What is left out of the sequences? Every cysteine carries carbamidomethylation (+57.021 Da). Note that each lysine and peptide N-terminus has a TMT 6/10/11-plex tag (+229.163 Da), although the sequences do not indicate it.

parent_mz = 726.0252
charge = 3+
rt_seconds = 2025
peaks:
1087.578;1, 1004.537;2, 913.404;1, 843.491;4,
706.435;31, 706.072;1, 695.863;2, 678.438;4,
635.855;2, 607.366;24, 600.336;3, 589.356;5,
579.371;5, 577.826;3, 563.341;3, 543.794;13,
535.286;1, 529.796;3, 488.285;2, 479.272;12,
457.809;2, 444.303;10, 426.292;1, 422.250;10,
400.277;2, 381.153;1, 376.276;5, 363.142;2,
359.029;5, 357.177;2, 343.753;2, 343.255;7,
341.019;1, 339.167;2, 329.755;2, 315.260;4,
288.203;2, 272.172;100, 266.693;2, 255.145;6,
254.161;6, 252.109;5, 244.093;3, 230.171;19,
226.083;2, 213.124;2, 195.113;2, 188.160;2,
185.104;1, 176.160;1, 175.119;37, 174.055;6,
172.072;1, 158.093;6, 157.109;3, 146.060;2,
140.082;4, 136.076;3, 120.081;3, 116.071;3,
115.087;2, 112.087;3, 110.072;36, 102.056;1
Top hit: ITYVHNELANM(ox)EEDPR
ID confidence: very strong
Modifications: oxidation on M11
Molecular formula: C90[13C]4H147N24[15N]O32S
Calculated mass: 2175.0469 Da
Intensity explained: 84%
Cleavages seen: 11 of 15
Protein's organism: Mus musculus
Precursor neutral mass: 2175.054 Da
Labelled peaks:
175.119	y1 +R
272.172	y2 +P
343.255	b1 +I
444.303	b2 +T
607.366	b3 +Y
706.435	b4 +V
843.491	b5 +H
422.250	b5 2+
479.272	b6 2+ +N
543.794	b7 2+ +E
600.336	b8 2+ +L
635.855	b9 2+ +A
157.109	y1-H2O
158.093	y1-NH3
254.161	y2-H2O
255.145	y2-NH3
913.404	y8-CH4SO
426.292	b2-H2O
589.356	b3-H2O
315.260	a1
579.371	a3
678.438	a4
226.083	int. NE-H2O
244.093	int. NE
252.109	int. HN
339.167	int. NEL-H2O
357.177	int. NEL
363.142	int. HNE-H2O
381.153	int. HNE
102.056	immonium E
110.072	immonium H
112.087	immonium R-NH3
136.076	immonium Y
230.171	tag ion

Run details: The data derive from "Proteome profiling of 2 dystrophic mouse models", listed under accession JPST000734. This sample is of Mus musculus origin. Recorded for this sample: strain: C57BL/6 background; material: tibialis anterior muscle; health: mixed: healthy and Duchenne muscular dystrophy models; time: 80 weeks of age; multiplexed genotypes: wild type, mdx, mdx52 (3 mice each); fraction: IEF fraction 45. Cleavage enzyme: trypsin. Instrument and fragmentation method: Q Exactive, HCD.